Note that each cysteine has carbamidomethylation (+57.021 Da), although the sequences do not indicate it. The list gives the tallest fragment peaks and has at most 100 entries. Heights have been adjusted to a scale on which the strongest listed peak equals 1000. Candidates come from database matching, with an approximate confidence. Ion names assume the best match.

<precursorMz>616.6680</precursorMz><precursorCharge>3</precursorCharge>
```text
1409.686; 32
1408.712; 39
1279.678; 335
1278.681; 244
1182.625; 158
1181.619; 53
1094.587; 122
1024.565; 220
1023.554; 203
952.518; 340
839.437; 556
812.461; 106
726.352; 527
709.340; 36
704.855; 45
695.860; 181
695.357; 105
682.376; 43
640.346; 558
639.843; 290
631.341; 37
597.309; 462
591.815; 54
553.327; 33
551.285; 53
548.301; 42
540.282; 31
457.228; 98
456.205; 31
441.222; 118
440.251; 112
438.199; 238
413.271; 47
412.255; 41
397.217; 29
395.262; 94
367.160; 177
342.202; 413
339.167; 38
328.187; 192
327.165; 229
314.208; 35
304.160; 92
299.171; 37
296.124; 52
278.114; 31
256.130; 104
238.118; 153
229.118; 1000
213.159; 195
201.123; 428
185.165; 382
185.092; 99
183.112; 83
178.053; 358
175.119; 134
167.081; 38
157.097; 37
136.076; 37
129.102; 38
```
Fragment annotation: 129.102 [int(GV-CO)] | 157.097 [int(GV)] | 167.081 [int(PS-H2O)] | 175.119 [y1] | 185.092 [int(PS)] | 185.165 [int(LV-CO)] | 201.123 [a2] | 213.159 [int(LV)] | 229.118 [b2] | 238.118 [int(PSA-H2O)] | 256.130 [int(PSA)] | 304.160 [y2] | 314.208 [a3] | 327.165 [int(PSAA)] | 328.187 [int(DLV)] | 342.202 [b3] | 440.251 [int(PSAAL)] | 441.222 [y3] | 457.228 [int(DLVE)] | 540.282 [y4] | 597.309 [y5] | 639.843 [y12 2+] | 695.357 [y13-H2O 2+] | 695.860 [y13-NH3 2+] | 726.352 [y6] | 839.437 [y7] | 952.518 [y8] | 1023.554 [y9] | 1024.565 [y9 isotope] | 1094.587 [y10] | 1181.619 [y11] | 1278.681 [y12] | 1279.678 [y12 isotope]
Peptide matches: {"IDLVEPSAALLEGVHER": "99%"}
Elemental formula: C81H134N22O27
Error: +1.8 ppm
Bond coverage: 14 of 16
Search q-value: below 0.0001
Source protein: Methyltransferase domain-containing protein (RAM_47910, A0A9R0PDF1)
Taxon: Amycolatopsis mediterranei
Precursor neutral mass: 1846.982 Da

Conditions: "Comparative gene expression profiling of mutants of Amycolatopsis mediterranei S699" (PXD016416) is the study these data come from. organism=Amycolatopsis mediterranei S699. Recorded for this sample: material: cells. The proteins were cleaved with trypsin. Tandem mass spectra were obtained on Q Exactive.